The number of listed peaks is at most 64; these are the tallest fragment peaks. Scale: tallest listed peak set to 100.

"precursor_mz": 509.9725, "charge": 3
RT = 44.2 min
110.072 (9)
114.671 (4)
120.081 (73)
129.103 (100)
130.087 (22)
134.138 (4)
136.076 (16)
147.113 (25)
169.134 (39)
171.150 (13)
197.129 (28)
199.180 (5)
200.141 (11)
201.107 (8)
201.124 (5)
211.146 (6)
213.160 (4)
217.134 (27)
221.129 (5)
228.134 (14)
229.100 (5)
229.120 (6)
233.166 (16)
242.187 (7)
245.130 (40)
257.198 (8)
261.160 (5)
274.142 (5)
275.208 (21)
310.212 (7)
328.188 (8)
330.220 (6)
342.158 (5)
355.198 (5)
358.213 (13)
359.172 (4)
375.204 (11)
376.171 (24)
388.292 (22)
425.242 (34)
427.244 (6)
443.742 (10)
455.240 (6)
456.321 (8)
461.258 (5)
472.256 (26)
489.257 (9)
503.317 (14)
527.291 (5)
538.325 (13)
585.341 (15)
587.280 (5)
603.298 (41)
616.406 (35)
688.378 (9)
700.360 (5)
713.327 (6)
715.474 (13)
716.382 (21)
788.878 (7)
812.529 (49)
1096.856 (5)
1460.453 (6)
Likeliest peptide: MPFINIPVLDIKK
Reliability: firm, 98%
Mods: none
Formula: C73H122N16O17S
Precursor error: +4.1 ppm
Explained intensity: 63%
Bonds covered: 11 of 12
Source protein: Reversion-inducing cysteine-rich protein with Kazal motifs (RECK, O95980)
Residues: 392-404
Order taken from the database: M1-P2
Fragment annotation:
120.081: immonium F
129.103: y1-H2O
130.087: y1-NH3
147.113: y1
201.107: a2
229.100: b2
257.198: y2-H2O
275.208: y2
310.212: int(IPV)
328.188: int(VLD)
358.213: int(PFI)
375.204: int(FIN)
376.171: b3
388.292: y3
425.242: int(PVLD)
461.258: a4
472.256: int(PFIN)
489.257: b4
503.317: y4
538.325: int(PVLDI)
585.341: int(PFINI)
603.298: b5
616.406: y5
715.474: y6
716.382: b6
812.529: y7

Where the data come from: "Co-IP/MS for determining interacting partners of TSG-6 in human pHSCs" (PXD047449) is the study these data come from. Species: Homo sapiens. Recorded for this sample: material: primary hepatic stellate cells; treatment: vehicle (PBS); time: 1 h; extract: anti-His tag co-immunoprecipitation. Proteins were proteolysed with trypsin. Instrument used: Orbitrap Fusion. Fragmentation used: HCD.